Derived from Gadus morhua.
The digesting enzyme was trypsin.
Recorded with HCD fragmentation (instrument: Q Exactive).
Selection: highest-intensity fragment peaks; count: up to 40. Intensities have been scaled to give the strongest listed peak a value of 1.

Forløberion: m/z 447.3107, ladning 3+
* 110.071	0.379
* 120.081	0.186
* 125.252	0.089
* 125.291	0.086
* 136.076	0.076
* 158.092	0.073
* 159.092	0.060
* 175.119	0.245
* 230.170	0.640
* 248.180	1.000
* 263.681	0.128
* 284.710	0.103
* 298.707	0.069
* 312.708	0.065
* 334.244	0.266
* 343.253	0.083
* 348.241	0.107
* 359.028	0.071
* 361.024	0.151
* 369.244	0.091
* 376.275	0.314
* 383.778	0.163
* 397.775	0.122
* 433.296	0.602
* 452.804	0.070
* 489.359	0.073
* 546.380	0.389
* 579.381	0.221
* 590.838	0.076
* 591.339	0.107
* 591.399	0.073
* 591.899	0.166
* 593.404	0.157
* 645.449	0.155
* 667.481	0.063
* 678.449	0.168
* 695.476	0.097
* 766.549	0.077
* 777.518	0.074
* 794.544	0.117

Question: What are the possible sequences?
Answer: [+229.1629]-RPLVVIGK[+229.1629] [high, 99%]

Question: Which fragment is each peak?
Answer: 230.17: whole tag | 298.71: b3^2 | 348.24: b4^2 | 376.28: y1 | 397.78: b5^2 | 433.30: y2 | 546.38: y3 | 579.38: b3-NH3 | 645.45: y4 | 667.48: a4 | 678.45: b4-NH3 | 695.48: b4 | 766.55: a5 | 777.52: b5-NH3 | 794.54: b5

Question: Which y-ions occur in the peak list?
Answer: y1, y2, y3 and y4.

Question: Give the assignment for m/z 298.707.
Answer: Assignment for m/z 298.707: b3^2, i.e. the first 3 residues (RPL), charge 2+.

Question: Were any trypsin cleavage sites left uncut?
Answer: No.